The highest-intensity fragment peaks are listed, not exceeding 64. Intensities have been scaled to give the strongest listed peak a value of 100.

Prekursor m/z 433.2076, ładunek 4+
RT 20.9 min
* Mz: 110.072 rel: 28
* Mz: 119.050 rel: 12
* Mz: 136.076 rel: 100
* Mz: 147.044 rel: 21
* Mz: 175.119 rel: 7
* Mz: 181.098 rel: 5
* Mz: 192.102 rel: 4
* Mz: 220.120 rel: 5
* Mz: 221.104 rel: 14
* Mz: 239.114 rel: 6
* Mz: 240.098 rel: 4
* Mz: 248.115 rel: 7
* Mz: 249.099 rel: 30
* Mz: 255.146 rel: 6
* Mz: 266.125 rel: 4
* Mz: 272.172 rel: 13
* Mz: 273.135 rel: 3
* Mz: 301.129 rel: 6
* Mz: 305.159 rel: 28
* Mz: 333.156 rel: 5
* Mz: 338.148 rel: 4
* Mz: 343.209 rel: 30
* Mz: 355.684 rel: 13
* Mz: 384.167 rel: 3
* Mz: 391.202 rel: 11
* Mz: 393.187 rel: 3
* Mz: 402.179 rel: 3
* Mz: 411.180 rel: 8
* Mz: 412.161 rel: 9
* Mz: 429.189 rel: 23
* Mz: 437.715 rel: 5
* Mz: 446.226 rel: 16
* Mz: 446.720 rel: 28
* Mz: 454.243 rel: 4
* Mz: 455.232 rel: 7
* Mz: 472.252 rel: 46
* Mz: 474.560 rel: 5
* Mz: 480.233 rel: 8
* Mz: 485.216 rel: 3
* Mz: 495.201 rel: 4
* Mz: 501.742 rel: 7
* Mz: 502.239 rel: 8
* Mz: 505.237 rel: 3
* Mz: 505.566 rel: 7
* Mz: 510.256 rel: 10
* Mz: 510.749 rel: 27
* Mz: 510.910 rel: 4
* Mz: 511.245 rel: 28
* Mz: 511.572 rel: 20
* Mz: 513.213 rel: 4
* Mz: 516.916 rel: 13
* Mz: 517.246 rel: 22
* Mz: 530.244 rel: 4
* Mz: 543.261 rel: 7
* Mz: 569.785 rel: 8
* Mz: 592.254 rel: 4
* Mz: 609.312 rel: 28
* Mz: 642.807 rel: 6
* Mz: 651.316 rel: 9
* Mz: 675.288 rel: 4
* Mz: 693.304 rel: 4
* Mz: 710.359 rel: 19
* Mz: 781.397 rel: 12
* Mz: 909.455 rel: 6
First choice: YQHYTQQATHEAPR
Estimated probability: 0.99
PTMs: none
Intensity explained: 70%
Bonds covered: 12 of 13
Protein match: Transmembrane protein 184A (TMEM184A, Q6ZMB5)
Organism: Homo sapiens
Stretches of unproven order: Y1-Q2
Assignments:
ion	m/z
immonium H	110.072
immonium Y	136.076
y1	175.119
internal-TH-H2O	221.104
internal-TH	239.114
y2-NH3	255.146
internal-QH	266.125
y2	272.172
internal-HY-CO	273.135
internal-HY	301.129
y5++	305.159
b5-H2O++	338.148
y3	343.209
y6++	355.684
y7++	391.202
b6-H2O++	402.179
b6++	411.180
b3-NH3	412.161
b3	429.189
y8-H2O++	446.226
y8-NH3++	446.720
y4-H2O	454.243
y8++	455.232
y4	472.252
y12+++	480.233
y9-H2O++	510.256
y9-NH3++	510.749
y10++	569.785
b4	592.254
y5	609.312
y11-NH3++	642.807
y11++	651.316
b5-H2O	675.288
b5	693.304
y6	710.359
y7	781.397
y8	909.455

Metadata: Sample source (organism): Homo sapiens. The data were collected using HCD fragmentation.